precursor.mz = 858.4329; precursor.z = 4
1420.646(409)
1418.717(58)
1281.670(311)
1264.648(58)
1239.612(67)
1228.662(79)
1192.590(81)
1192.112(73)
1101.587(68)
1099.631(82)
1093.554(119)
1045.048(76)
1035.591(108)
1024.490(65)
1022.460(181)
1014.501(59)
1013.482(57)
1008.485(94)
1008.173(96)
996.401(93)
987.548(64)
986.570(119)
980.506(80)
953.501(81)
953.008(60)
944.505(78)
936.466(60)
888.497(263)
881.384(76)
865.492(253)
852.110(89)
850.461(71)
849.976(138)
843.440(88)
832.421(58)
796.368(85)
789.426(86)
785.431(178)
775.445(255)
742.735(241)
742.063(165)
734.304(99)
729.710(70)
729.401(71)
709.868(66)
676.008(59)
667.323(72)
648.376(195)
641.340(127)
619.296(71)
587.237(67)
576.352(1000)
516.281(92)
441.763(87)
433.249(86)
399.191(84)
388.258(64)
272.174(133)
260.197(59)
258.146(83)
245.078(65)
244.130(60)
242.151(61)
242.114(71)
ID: [Acetyl]-AM[Oxidation]STDEFFDKLEAEVLKHPAVNDHPYLQK (prob. 0.85); AM[Oxidation]STDEFFDK[Acetyl]LEAEVLKHPAVNDHPYLQK (prob. 0.05)
Modified residues: acetylation on the N-terminus and oxidation on M2 | Matched intensity: 18% | Bonds covered: 8 of 28 | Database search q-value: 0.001 | Source protein: Putative PQQ biosynthesis protein C (pqqC, Q1PYI1) | Protein positions: 2-30 | Protein's organism: Kuenenia stuttgartiensis | Order not shown by the fragments: A1-A13, E14-L16, P19-V21, N22-D23, P25-Y26, L27-K29
Explained peaks (first sequence):
- y11, 1281.670
- y5, 648.376
- y6, 785.431
- y11++, 641.340
- y13+++, 516.281
- y2-NH3, 258.146
- y16++, 944.505
- y12++, 709.868
- y3, 388.258
- y8, 1014.501
- y12, 1418.717
- y11-NH3, 1264.648

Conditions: Organisms in this study: Candidatus Kuenenia stuttgartensis and Candidatus Brocadia sapporoensis. The protease used was trypsin. For these measurements the instrument was Q Exactive and fragmentation was done by HCD.